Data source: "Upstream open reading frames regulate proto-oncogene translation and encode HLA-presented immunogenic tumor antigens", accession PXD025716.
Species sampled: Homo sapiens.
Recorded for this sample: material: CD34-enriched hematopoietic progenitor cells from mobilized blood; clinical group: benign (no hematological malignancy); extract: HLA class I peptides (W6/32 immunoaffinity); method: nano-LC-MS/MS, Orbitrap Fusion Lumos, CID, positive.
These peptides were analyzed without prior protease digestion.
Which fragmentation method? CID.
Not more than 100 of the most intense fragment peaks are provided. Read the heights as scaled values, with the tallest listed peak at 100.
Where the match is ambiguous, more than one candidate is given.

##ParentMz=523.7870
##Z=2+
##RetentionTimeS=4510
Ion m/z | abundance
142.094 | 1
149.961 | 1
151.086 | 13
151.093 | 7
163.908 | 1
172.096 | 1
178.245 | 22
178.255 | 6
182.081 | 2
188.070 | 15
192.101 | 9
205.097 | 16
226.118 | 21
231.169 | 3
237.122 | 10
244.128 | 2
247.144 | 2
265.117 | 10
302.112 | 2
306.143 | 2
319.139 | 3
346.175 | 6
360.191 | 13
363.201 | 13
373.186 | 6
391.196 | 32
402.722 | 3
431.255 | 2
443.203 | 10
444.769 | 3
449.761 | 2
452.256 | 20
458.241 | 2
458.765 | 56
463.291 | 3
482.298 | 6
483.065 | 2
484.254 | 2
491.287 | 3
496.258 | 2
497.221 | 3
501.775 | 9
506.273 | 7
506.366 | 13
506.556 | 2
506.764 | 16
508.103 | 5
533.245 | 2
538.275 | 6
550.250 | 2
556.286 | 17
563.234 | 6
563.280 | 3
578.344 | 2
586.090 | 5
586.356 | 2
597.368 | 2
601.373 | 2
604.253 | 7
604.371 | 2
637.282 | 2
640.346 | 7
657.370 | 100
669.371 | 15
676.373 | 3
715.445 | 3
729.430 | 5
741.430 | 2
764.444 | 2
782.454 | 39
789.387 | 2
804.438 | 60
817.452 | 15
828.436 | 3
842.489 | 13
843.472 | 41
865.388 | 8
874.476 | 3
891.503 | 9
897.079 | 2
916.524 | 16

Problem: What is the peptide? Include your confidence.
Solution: {"YTLLLHTW": 0.99}

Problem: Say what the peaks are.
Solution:
- 205.097: y1
- 237.122: a2
- 265.117: b2
- 306.143: y2
- 360.191: b3-H2O
- 443.203: y3
- 463.291: a4
- 491.287: b4
- 538.275: y4-H2O
- 556.286: y4
- 586.356: b5-H2O
- 604.371: b5
- 669.371: y5
- 741.430: b6
- 764.444: y6-H2O
- 782.454: y6
Probably mixed in: GSVFPKLNW, charge 2, m/z 524.28; its peaks: b3 244.128, y2 319.139, b4 391.196, y5 657.370, b7 729.430, y6 804.438, b8 843.472